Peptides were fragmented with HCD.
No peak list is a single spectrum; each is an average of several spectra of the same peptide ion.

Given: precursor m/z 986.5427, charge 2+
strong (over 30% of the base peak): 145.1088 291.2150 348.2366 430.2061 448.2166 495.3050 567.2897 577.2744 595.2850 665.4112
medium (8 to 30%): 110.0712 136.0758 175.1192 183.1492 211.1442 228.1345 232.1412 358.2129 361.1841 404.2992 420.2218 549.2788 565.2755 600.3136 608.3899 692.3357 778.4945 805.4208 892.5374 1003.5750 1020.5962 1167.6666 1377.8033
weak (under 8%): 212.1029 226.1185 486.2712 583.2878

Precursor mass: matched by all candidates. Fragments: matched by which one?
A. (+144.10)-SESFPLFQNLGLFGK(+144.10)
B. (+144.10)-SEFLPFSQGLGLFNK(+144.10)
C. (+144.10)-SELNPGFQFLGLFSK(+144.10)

Answer: A
b and y ion matches: 16 for A, 6 for B and 3 for C.

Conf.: high, 99%
Fragment annotation:
m/z 291.2150: y1
m/z 348.2366: y2
m/z 495.3050: y3
m/z 608.3899: y4
m/z 665.4112: y5
m/z 778.4945: y6
m/z 892.5374: y7
m/z 1020.5962: y8
m/z 1167.6666: y9
m/z 1377.8033: y11
m/z 232.1412: b1
m/z 361.1841: b2
m/z 448.2166: b3
m/z 595.2850: b4
m/z 692.3357: b5
m/z 805.4208: b6
m/z 1003.5750: y8-NH3
m/z 430.2061: b3-H2O
m/z 577.2744: b4-H2O
m/z 420.2218: a3
m/z 567.2897: a4
m/z 183.1492: internal PL-CO
m/z 211.1442: internal PL
m/z 228.1345: internal NL
m/z 358.2129: internal FPL
m/z 486.2712: internal PLFQ
m/z 600.3136: internal PLFQN
m/z 145.1088: cleaved tag